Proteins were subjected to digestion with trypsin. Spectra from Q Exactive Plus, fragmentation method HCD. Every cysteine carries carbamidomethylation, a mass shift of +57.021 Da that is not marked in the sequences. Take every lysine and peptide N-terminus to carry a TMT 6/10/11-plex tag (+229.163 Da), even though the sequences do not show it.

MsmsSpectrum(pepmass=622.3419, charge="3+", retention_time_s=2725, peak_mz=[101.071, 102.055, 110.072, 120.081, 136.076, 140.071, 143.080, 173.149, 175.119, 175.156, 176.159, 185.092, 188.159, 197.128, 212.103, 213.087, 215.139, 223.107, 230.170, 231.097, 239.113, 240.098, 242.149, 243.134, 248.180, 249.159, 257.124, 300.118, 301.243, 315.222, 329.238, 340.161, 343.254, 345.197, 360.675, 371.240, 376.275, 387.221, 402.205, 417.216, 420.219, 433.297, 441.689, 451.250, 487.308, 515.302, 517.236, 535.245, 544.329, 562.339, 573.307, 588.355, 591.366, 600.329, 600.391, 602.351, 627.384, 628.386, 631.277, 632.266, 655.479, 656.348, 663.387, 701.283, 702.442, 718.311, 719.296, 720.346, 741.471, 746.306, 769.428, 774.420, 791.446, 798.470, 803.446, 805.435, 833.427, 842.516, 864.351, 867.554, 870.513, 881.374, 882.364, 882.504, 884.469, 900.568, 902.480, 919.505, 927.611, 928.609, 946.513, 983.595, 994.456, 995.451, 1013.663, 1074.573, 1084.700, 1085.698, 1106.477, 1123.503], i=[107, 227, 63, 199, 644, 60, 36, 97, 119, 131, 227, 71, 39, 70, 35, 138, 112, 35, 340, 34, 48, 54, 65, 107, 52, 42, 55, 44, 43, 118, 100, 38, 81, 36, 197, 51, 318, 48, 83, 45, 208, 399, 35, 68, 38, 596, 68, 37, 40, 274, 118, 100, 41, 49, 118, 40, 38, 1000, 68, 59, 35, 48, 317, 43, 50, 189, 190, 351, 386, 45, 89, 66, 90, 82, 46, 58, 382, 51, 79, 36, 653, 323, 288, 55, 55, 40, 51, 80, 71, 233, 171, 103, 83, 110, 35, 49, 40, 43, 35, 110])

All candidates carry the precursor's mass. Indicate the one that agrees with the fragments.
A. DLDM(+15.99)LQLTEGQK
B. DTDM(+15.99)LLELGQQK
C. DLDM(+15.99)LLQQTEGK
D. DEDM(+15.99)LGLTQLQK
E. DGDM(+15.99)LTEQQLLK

It's C: DLDM(+15.99)LLQQTEGK. Ion types: b and y; matched: 7 for A, 2 for B, 12 for C, 2 for D and 3 for E.

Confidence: 99%
Interpreted peaks: 376.275 = y1, 433.297 = y2, 562.339 = y3, 663.387 = y4, 791.446 = y5, 919.505 = y6, 345.197 = b1, 573.307 = b3, 720.346 = b4, 833.427 = b5, 946.513 = b6, 1074.573 = b7, 544.329 = y3-H2O, 774.420 = y5-NH3, 387.221 = y5-H2O++, 902.480 = y6-NH3, 451.250 = y6-H2O++, 656.348 = b4-CH4SO, 769.428 = b5-CH4SO, 805.435 = a5, 101.071 = immonium Q, 102.055 = immonium E, 230.170 = tag ion